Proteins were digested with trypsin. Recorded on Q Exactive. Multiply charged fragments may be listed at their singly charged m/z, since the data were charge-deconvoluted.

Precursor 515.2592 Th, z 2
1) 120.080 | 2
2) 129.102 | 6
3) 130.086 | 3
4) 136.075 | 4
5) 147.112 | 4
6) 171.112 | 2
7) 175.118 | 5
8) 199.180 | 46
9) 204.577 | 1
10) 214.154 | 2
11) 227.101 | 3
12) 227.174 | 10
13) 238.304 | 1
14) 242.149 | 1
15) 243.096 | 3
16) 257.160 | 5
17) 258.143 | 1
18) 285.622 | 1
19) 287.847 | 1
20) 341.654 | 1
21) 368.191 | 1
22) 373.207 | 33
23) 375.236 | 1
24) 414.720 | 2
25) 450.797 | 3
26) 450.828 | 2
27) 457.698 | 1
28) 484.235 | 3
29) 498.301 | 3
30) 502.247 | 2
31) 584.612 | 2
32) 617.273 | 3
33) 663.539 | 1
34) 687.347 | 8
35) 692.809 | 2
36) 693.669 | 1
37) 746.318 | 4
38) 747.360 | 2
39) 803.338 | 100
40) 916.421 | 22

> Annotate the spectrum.
y7+ = 803.338; a2+ = 199.180; y3+ = 373.207; y8+ = 916.421; b2+ = 227.174; y1-H2O+ = 129.102; y1+ = 147.112; y6+ = 746.318; y4-H2O+ = 484.235; internal EP = 227.101; y5+ = 617.273; y1-NH3+ = 130.086; y4+ = 502.247; internal LG = 171.112; y2-H2O+ = 258.143

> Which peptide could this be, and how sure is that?
LLGEDEPEK
Reliability: 99%

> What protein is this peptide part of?
Large ribosomal subunit protein uL18z (RPL5A, Q8LBI1), residues 209 to 217; it is shared, with other genes numbering 6.